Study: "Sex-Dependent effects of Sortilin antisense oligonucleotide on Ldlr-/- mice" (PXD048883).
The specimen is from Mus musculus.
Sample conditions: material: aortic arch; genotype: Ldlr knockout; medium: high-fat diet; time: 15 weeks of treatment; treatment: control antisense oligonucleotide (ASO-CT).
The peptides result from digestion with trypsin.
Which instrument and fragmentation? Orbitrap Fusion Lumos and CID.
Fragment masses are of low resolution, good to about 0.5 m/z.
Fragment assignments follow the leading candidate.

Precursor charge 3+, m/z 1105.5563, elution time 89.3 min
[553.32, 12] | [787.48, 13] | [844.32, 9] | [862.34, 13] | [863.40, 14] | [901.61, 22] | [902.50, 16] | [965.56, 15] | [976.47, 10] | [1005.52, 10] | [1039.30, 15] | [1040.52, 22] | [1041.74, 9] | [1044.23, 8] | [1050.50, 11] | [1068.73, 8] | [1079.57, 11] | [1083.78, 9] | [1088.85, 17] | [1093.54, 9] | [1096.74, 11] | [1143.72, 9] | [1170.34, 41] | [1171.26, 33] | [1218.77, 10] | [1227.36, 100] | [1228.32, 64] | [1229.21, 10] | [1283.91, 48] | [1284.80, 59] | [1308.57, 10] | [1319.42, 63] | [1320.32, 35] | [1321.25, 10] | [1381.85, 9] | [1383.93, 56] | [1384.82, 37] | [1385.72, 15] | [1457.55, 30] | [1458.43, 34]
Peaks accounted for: {"y5": 553.32, "y7": 787.48, "y10": 1143.72, "y17²⁺": 965.56, "y18²⁺": 1039.30, "y19²⁺": 1096.74, "y20²⁺": 1170.34, "y21²⁺": 1227.36, "y22²⁺": 1283.91, "y23²⁺": 1319.42, "y24²⁺": 1383.93, "y25²⁺": 1457.55, "b8": 862.34, "b9": 976.47, "b24²⁺": 1381.85, "b8-H2O": 844.32, "y8 or y16²⁺": 901.61}
Peptide: GESQFEALNFDFQAQAQFLELNPHPPVLK
Confidence: fairly high
Modifications: none
Formula: C153H224N38O45
Monoisotopic mass: 3313.6408 Da
Mass error: +1.9 ppm
Backbone bonds with an ion: 12 of 28
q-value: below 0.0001
From protein: Apolipoprotein B-100 (Apob, E9Q414)
Location: 2791-2819
Protein's organism: Mus musculus